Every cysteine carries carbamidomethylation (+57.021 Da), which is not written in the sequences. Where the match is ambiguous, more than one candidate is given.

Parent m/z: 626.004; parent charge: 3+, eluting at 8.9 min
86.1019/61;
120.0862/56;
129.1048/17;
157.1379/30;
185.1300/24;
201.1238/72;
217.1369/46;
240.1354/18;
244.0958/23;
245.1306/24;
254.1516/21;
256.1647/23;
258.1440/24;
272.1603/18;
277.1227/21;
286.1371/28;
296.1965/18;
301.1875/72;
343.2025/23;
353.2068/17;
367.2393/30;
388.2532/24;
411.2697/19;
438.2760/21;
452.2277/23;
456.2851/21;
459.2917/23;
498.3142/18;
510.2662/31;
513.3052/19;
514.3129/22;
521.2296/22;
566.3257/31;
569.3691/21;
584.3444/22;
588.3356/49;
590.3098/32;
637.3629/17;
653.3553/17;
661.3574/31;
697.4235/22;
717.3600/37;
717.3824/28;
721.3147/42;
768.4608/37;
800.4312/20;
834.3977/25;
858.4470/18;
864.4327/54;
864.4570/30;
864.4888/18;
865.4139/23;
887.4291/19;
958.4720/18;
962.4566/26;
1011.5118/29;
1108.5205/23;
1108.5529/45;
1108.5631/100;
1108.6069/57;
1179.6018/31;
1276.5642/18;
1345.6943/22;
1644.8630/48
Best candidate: ALASLLQAPFFEEALQK
Confidence: weak
Not ruled out: ALASLIQAPFFEEALQK, weak
Precursor neutral mass: 1874.990 Da
Assigned peaks for the first candidate: {"388.2532": "y3 +LQK", "459.2917": "y4 +A", "588.3356": "y5 +E", "717.3824": "y6 +E", "864.4570": "y7 +F", "1011.5118": "y8 +F", "1108.5631": "y9 +P", "1179.6018": "y10 +A", "590.3098": "y10^2+", "185.1300": "b2 +AL", "256.1647": "b3 +A", "343.2025": "b4 +S", "456.2851": "b5 +L", "569.3691": "b6 +L", "697.4235": "b7 +Q", "768.4608": "b8 +A", "258.1440": "y2-NH3", "438.2760": "b5-H2O", "254.1516": "int. LAS-H2O", "272.1603": "int. LAS", "721.3147": "int. PFFEEA"}

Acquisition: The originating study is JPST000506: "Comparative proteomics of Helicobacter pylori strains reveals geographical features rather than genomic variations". The sample: organism: Helicobacter pylori. Proteins were cut into peptides with trypsin.